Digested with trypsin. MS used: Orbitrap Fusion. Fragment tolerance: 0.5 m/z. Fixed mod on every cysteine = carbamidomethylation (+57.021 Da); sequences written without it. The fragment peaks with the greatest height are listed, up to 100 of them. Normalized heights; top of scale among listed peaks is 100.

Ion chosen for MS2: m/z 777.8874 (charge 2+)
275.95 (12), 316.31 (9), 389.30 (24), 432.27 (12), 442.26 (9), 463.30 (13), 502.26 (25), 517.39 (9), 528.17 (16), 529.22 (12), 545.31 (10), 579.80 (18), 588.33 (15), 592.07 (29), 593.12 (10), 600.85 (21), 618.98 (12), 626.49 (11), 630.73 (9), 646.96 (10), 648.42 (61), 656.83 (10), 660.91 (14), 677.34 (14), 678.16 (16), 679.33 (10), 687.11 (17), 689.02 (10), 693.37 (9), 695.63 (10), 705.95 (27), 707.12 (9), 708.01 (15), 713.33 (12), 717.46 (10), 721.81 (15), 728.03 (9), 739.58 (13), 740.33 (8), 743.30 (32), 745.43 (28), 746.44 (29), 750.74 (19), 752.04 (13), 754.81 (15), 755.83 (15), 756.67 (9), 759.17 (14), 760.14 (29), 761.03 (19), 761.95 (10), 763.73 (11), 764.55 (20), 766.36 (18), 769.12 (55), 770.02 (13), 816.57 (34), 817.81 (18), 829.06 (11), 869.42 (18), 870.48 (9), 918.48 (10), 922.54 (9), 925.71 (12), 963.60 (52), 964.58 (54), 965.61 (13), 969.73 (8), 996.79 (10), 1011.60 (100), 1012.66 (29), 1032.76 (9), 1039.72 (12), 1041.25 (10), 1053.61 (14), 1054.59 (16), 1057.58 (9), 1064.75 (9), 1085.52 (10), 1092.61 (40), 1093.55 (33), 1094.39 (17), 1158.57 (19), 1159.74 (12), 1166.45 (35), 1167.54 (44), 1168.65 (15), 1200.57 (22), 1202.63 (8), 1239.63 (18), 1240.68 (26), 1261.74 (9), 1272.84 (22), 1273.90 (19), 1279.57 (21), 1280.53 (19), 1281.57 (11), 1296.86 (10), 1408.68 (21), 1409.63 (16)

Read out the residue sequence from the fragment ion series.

The 2+ precursor at m/z 777.8874 corresponds to a neutral mass of 1553.760 Da.

The y-ion series, read from the C-terminus, with a start of 19.018 (water plus a proton):
y? 389.30: +370.28 = a stretch that the mass alone does not identify
y? 502.26: +112.96 = L/I
y? 745.43: +243.17 = a gap that fits D + K/Q, or E + N, or G + W, or R + S (order open)
y? 816.57: +71.14 = A
y? 963.60: +147.03 = F
y? 1092.61: +129.01 = E
y? 1239.63: +147.02 = F
How far from the last y ion to MH+? 315.14 = a gap that fits E + W (order open)

Series: b; read from: N-terminus; start: a proton (1.007):
b? 316.31: +315.30 = a gap that fits E + W (order open)
b? 463.30: +146.99 = F
b? 1053.61: +590.31 = a stretch that the mass alone does not identify
b? 1166.45: +112.84 = L/I
b? 1279.57: +113.12 = L/I
b? 1408.68: +129.11 = E
Gap from the last b ion to MH+ - H2O: 128.08 = K/Q

So far the sequence reads <gap 315.30>FEFA<gap 243.17>LLE(K/Q), with masses in place of the unread parts. L = Leu or Ile.

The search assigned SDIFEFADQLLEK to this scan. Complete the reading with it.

SDI weighs 315.143, for the gap of 315.30.
DQ weighs 243.086, for the gap of 243.17.
Peptide mass: 1553.761 Da (calculated).

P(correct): 0.99
Peaks accounted for: 316.31 [b3] | 389.30 [y3] | 463.30 [b4] | 502.26 [y4] | 745.43 [y6] | 769.12 [parent-H2O^2] | 816.57 [y7] | 963.60 [y8] | 1053.61 [b9] | 1092.61 [y9] | 1093.55 [y9 iso1] | 1166.45 [b10] | 1239.63 [y10] | 1279.57 [b11] | 1280.53 [b11 iso1] | 1408.68 [b12] | 1409.63 [b12 iso1]